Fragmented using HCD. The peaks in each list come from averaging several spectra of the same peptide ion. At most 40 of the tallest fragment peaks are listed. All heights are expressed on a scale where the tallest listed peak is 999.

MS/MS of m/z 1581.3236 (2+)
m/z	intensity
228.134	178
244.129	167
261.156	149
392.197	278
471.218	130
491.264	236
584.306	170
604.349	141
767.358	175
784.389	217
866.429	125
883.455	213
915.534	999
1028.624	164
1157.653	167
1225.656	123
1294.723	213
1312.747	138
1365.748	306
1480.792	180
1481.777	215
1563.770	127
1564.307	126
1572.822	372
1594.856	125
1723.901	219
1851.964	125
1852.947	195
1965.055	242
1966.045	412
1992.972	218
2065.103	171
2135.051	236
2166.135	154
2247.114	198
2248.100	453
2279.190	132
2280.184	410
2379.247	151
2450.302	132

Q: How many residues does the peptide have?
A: It contains 28 residues.

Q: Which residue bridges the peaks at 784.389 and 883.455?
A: The distance between the peaks is 99.066, which fits the residue mass of valine (V), 99.068.

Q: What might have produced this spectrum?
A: VQENIEAVNTVLEEIDAHEIPTLLVMNK
Estimated confidence: 99%

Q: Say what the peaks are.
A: b2 (228.134) | y2-NH3 (244.129) | y2 (261.156) | y3 (392.197) | b4 (471.218) | y4 (491.264) | b5 (584.306) | y5 (604.349) | b7-NH3 (767.358) | b7 (784.389) | b8-NH3 (866.429) | b8 (883.455) | y8 (915.534) | y9 (1028.624) | y10 (1157.653) | y11 (1294.723) | y12 (1365.748) | y13 (1480.792) | y13 M+1 (1481.777) | p-NH3(2+) (1572.822) | y16 (1851.964) | y16 M+1 (1852.947) | y17 (1965.055) | y17 M+1 (1966.045) | b20 (2247.114) | b20 M+1 (2248.100) | y20 (2279.190)